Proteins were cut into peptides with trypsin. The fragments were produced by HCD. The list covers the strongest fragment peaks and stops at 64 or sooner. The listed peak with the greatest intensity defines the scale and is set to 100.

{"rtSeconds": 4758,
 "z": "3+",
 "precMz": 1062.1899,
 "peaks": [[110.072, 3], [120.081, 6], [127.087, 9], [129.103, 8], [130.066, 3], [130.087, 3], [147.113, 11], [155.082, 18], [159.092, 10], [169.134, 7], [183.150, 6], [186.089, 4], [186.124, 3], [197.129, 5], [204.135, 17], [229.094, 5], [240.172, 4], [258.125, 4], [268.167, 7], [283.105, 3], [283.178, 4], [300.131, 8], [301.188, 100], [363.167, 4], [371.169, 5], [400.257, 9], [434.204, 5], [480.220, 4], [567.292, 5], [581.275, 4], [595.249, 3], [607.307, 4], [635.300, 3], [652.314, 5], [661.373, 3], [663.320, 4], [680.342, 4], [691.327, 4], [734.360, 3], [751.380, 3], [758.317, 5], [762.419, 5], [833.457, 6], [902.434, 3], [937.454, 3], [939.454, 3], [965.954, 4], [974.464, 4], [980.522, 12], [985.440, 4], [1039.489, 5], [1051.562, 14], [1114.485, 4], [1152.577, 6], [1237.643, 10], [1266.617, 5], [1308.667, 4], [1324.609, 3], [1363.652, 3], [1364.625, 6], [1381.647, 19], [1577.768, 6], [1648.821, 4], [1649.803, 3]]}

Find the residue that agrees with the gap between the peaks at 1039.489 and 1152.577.
The step is 113.088; leucine or isoleucine (L/I) has residue mass 113.084 and matches it.

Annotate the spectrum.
{"110.072": "Imm-H", "120.081": "Imm-F", "127.087": "a2", "129.103": "y1-H2O", "130.087": "y1-NH3", "147.113": "y1", "155.082": "b2", "159.092": "Imm-W", "169.134": "int. PV-CO", "186.089": "int. AN", "186.124": "y2-H2O", "197.129": "int. PV", "204.135": "y2", "229.094": "int. NN", "240.172": "a3", "258.125": "int. AW", "268.167": "b3", "283.178": "y3-H2O", "300.131": "int. ANN", "301.188": "y3", "363.167": "int. TNF", "371.169": "int. ANNA", "400.257": "y4", "434.204": "int. FATN", "480.220": "int. DHIN", "567.292": "int. PVANNA", "607.307": "b6-NH3", "661.373": "y6", "691.327": "b12++", "762.419": "y7", "833.457": "y8", "902.434": "b8", "965.954": "b18-NH3++", "974.464": "b18++", "980.522": "y9", "1039.489": "b9", "1051.562": "y10", "1152.577": "b10", "1237.643": "y11", "1266.617": "b11", "1364.625": "b12-NH3", "1381.647": "b12", "1577.768": "b14"}

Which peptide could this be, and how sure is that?
GPIENLYDHINDPVANNAWAFATNFVPGK (almost certain)

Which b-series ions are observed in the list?
b2, b3, b8, b9, b10, b11, b12, b14 and b18.